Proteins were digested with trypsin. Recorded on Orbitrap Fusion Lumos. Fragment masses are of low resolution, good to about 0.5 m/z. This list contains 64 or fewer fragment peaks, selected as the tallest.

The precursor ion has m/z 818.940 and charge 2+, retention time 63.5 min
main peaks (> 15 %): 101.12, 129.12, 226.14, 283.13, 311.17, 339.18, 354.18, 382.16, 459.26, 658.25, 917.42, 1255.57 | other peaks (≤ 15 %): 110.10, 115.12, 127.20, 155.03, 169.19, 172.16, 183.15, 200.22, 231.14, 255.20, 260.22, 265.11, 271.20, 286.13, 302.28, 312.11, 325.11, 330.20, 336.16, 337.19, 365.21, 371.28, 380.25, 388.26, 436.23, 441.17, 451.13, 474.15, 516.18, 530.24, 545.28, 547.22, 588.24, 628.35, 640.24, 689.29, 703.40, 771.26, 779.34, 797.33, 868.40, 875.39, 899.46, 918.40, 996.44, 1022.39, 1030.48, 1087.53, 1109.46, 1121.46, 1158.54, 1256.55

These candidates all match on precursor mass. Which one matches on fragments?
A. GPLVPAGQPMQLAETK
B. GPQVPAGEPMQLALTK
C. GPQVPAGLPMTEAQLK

Answer: C (GPQVPAGLPMTEAQLK).

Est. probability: 99%
Fragment ions:
y1-H2O	129.12
b2	155.03
a3	255.20
y2	260.22
b3-H2O	265.11
b3	283.13
a4	354.18
b4-NH3	365.21
y3-NH3	371.28
b4	382.16
y3	388.26
y4-H2O	441.17
a5	451.13
y4	459.26
y5	588.24
y12++	628.35
y6	689.29
b8-NH3	703.40
y8-H2O	899.46
y8	917.42
y8 13C	918.40
y9	1030.48
y10	1087.53
y11	1158.54
y12	1255.57
y12 13C	1256.55